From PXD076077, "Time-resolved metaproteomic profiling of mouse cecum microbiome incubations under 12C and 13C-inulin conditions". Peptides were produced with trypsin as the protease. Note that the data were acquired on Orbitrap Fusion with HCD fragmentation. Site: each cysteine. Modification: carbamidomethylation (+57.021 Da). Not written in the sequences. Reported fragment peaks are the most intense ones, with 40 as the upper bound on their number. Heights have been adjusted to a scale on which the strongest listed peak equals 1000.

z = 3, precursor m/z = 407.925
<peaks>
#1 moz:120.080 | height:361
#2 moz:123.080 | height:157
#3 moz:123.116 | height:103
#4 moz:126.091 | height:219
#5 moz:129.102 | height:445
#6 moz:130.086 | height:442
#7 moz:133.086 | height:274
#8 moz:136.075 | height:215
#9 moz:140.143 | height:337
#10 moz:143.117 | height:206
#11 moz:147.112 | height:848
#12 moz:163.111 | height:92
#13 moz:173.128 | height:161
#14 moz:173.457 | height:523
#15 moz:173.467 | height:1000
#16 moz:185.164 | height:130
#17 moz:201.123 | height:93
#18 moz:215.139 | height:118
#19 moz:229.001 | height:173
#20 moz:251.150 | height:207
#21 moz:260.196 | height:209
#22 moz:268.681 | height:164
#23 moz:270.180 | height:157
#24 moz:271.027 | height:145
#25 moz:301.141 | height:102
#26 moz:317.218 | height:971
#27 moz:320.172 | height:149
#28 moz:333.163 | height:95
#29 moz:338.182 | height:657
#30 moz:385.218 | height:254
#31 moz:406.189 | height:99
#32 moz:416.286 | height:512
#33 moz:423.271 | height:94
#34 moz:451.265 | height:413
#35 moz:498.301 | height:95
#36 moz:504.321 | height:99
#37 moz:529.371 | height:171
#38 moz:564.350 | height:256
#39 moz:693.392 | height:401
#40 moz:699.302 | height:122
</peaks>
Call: SLHLLELVGLK
Assignment confidence: 0.99
Molecular formula: C57H100N14O15 | Monoisotopic mass: 1220.7493 Da | Share of listed intensity explained: 55% | Bond coverage: 9 of 10 | Residues the ladder does not order: S1-L2
Fragment annotation:
ion	m/z
y(3)	317.218
y(1)	147.112
b(3)	338.182
y(4)	416.286
y(1)-H2O	129.102
y(1)-NH3	130.086
b(4)	451.265
b(6)	693.392
b(5)	564.350
y(2)	260.196
int LH	251.150
y(5)	529.371
a(2)	173.128
int LVG	270.180
b(3)-H2O	320.172
a(4)	423.271
b(2)	201.123